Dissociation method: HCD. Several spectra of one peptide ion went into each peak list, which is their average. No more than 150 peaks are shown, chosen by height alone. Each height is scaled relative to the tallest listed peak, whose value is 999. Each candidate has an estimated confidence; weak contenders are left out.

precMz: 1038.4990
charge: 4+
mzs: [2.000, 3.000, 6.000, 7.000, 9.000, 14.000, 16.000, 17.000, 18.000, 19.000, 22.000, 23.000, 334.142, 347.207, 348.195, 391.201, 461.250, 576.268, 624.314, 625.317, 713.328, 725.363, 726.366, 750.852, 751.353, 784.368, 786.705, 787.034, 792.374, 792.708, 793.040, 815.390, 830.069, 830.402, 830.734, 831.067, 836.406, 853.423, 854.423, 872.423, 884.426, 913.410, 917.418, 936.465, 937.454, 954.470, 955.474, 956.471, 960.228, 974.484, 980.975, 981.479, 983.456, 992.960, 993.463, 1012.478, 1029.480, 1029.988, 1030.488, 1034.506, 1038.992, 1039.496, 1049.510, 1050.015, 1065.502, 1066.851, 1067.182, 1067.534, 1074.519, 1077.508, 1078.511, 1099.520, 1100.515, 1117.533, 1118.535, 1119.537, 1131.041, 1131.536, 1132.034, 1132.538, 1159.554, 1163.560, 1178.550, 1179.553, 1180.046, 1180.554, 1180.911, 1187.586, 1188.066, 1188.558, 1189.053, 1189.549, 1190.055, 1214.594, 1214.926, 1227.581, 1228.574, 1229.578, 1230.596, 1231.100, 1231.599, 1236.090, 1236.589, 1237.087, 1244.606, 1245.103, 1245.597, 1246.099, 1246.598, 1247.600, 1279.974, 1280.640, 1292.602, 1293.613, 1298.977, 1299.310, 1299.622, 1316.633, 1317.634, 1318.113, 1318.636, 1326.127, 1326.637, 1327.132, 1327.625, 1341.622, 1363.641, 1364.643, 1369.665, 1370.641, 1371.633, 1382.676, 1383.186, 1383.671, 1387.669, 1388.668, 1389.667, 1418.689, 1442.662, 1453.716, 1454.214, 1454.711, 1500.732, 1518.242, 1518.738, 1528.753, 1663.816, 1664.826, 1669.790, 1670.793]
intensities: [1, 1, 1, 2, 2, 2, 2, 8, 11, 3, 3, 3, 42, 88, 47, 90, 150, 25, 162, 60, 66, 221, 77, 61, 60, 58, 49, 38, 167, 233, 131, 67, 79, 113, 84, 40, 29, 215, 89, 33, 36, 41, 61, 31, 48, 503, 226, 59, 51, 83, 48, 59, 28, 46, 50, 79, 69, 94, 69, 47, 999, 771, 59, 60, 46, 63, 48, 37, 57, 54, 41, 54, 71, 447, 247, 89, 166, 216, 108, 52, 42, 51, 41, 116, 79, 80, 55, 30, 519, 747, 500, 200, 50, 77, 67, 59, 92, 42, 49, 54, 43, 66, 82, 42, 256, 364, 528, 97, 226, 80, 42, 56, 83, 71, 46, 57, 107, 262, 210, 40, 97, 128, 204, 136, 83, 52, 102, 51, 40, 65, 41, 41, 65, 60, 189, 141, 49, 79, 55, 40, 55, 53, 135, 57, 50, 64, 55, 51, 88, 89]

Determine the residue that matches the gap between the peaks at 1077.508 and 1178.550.
The two peaks differ by 101.042; this matches threonine (T), residue mass 101.048.

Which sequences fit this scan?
{"NYIGTGDRAETYTGGLKYDANNIYLAAQYTQTYNATR": "99%"}

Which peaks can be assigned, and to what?
347.207 y3+, 348.195 internal-YLA, 391.201 b3+, 461.250 y4+, 624.314 y5+, 625.317 y5+ isotope, 713.328 b13-NH3++, 725.363 y6+, 726.366 y6+ isotope, 792.374 b22+++, 792.708 b22+++ isotope, 793.040 b22+++ 2nd isotope, 830.069 b23+++, 830.402 b23+++ isotope, 830.734 b23+++ 2nd isotope, 831.067 b23+++ 3rd isotope, 836.406 y7-NH3+, 853.423 y7+, 854.423 y7+ isotope, 884.426 b24+++, 936.465 y8-H2O+, 954.470 y8+, 955.474 y8+ isotope, 956.471 y8+ 2nd isotope, 980.975 b18++, 981.479 b18++ isotope, 1029.480 b19-H2O++, 1029.988 b19-H2O++ isotope, 1030.488 b19-H2O++ 2nd isotope, 1049.510 a10+, 1065.502 b20-NH3++, 1077.508 b10+, 1078.511 b10+ isotope, 1099.520 y9-H2O+, 1100.515 y9-NH3+, 1117.533 y9+, 1118.535 y9+ isotope, 1119.537 y9+ 2nd isotope, 1131.041 b21++, 1131.536 b21++ isotope, 1132.034 b21++ 2nd isotope, 1132.538 b21++ 3rd isotope, 1178.550 b11+, 1179.553 b22-NH3++, 1180.046 b22-NH3++ isotope, 1180.554 b22-NH3++ 2nd isotope, 1188.066 b22++, 1188.558 b22++ isotope, 1189.053 b22++ 2nd isotope, 1189.549 b22++ 3rd isotope, 1227.581 y10-H2O+, 1228.574 y10-NH3+, 1229.578 y10-NH3+ isotope, 1230.596 y10-NH3+ 2nd isotope, 1231.599 y10-NH3+ 3rd isotope, 1236.090 b23-NH3++, 1236.589 b23-NH3++ isotope, 1237.087 b23-NH3++ 2nd isotope, 1244.606 b23++, 1245.103 b23++ isotope, 1245.597 b23++ 2nd isotope, 1246.099 b23++ 3rd isotope, 1292.602 b35+++, 1299.622 y11-NH3+, 1316.633 y11+, 1317.634 y11+ isotope, 1318.636 y11+ 2nd isotope, 1326.127 b24++, 1326.637 b24++ isotope, 1327.132 b24++ 2nd isotope, 1327.625 b24++ 3rd isotope, 1341.622 b12+, 1369.665 y12-H2O+, 1370.641 y12-NH3+, 1371.633 y12-NH3+ isotope, 1382.676 b25++, 1383.186 b25++ isotope, 1383.671 b25++ 2nd isotope, 1387.669 y12+, 1388.668 y12+ isotope, 1389.667 y12+ 2nd isotope, 1442.662 b13+, 1453.716 b27++, 1454.214 b27++ isotope, 1454.711 b27++ 2nd isotope, 1528.753 y27-H2O++, 1663.816 y14+, 1664.826 y14+ isotope, 1669.790 b16+, 1670.793 b16+ isotope

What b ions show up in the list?
b3, b10, b11, b12, b13, b16, b18, b21, b22, b23, b24, b25, b27 and b35.

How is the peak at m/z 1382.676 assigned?
The peak at m/z 1382.676 is assigned to b25++, which represents the first 25 residues (NYIGTGDRAETYTGGLKYDANNIYL), charge 2+.

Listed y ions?
y3, y4, y5, y6, y7, y8, y9, y11, y12 and y14.